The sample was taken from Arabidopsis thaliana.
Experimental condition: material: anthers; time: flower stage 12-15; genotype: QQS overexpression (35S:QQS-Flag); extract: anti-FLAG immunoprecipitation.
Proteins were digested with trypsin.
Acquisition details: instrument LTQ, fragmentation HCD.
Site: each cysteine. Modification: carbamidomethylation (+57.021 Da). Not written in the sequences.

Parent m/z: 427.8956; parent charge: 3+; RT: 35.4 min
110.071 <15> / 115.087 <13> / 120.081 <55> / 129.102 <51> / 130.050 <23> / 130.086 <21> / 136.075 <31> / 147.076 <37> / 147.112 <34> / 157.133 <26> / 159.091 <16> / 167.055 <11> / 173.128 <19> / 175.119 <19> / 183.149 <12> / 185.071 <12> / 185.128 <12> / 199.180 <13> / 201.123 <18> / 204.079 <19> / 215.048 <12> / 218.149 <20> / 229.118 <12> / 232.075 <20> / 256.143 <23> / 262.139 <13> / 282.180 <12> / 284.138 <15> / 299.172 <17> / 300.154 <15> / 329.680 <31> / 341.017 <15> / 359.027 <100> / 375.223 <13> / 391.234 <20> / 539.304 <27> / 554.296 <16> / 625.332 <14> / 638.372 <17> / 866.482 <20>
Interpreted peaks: 175.119 y1 | 539.304 y4 | 638.372 y5 | 866.482 y7 | 232.075 b2 | 204.079 a2 | 110.071 imm H
Candidates:
#1 ACALDLVNHIR (confidence 90%)
Calculated mass: 1280.6659 Da
Matched intensity: 15%
Bond coverage: 5 of 10
From protein: Methylenetetrahydrofolate reductase (NADH) 1 (MTHFR1, Q9SE60)
Protein positions: 129-139
Specificity: one end was not made by the enzyme